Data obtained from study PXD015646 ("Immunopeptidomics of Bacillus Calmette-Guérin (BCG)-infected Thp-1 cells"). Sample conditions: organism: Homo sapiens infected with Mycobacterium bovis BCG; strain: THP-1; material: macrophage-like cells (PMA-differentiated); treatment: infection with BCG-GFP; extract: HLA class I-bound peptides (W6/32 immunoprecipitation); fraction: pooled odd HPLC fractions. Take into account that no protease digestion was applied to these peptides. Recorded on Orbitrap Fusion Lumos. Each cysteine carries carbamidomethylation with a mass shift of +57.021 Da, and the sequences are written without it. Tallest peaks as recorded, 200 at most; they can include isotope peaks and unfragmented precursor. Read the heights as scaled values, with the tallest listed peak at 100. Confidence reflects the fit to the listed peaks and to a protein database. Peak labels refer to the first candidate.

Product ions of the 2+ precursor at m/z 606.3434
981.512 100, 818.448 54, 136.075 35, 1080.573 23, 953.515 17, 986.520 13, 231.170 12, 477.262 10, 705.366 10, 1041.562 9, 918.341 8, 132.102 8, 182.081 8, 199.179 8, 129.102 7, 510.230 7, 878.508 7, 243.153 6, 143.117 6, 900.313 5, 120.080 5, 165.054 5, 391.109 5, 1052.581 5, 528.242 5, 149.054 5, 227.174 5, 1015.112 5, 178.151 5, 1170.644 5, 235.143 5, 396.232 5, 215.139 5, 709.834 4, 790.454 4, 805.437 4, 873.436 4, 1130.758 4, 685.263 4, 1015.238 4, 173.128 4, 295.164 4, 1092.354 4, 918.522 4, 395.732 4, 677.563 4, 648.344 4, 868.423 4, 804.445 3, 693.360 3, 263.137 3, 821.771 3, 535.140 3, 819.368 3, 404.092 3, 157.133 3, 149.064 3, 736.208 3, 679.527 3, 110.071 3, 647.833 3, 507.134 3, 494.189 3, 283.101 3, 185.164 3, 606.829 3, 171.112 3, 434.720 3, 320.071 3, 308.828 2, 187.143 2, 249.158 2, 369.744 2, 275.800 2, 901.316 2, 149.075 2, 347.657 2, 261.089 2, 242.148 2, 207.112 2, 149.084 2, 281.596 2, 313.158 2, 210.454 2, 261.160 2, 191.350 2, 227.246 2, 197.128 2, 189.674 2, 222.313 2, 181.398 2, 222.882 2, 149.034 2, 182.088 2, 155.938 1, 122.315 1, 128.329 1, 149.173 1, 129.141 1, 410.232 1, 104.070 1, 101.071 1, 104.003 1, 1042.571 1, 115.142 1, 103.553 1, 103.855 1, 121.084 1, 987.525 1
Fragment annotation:
ion	m/z
y1 +L	132.10
y2 +V	231.17
y7	878.51
y8 +Y	1041.56
b2 +GL	171.11
b6	705.37
b7 +L	818.45
b8 +Y	981.51
b9 +V	1080.57
a2	143.12
a7	790.45
a8	953.52
a9	1052.58
YV-CO internal	235.14
QL internal	242.15
YV internal	263.14
Imm-Q	101.07
Imm-Y	136.08
y8 iso1	1042.57
Sequences that fit: {"GLYSRQLYVL": "99%"}
Calculated mass: 1210.6710 Da; Error: +1.0 ppm; Share of listed intensity explained: 50%; Bonds covered: 6 of 9; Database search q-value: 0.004; Protein: Ubiquitin-like modifier-activating enzyme 1 (UBA1, P22314); Stretches of unproven order: G1-L2, S4-Q6